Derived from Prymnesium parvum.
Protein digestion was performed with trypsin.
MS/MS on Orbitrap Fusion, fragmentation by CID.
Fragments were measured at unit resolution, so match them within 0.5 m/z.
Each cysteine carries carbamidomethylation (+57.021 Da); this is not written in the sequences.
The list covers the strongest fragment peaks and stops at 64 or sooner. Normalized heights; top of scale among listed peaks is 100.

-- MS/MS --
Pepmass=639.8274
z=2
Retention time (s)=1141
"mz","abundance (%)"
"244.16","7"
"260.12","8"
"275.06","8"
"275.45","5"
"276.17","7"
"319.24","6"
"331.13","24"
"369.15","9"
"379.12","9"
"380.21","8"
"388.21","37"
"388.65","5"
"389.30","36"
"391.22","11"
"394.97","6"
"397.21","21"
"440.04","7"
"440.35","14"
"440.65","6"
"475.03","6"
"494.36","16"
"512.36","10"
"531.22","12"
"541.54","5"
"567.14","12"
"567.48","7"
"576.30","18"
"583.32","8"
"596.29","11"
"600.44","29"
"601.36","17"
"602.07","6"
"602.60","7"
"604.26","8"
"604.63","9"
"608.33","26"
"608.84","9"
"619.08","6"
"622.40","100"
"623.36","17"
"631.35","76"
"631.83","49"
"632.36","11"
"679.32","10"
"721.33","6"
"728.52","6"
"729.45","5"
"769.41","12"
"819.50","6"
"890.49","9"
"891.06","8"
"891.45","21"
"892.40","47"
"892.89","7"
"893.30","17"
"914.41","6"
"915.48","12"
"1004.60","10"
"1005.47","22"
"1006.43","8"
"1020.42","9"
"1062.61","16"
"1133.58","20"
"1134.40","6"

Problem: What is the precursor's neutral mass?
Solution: The neutral mass is 1277.640 Da, from (m/z − 1.00728) × 2.

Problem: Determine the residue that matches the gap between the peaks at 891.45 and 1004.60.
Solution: The peaks are 113.15 apart, matching leucine or isoleucine (L/I) with residue mass 113.08.

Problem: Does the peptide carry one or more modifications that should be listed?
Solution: No, there is none to report.

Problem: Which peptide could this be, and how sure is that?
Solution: {"MSGGSMKPDLKK": "almost certain"}

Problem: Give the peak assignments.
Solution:
mz,ion
275.45,y2
388.21,y3
583.32,y5-17
600.44,y5
679.32,b7
728.52,y6
891.45,b9
1004.60,b10

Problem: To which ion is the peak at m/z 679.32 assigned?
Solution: The identity of the m/z 679.32 peak is b7: the first 7 residues (MSGGSMK), charge 1+.

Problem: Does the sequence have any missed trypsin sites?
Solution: No cut occurred after K11, so the count is 1.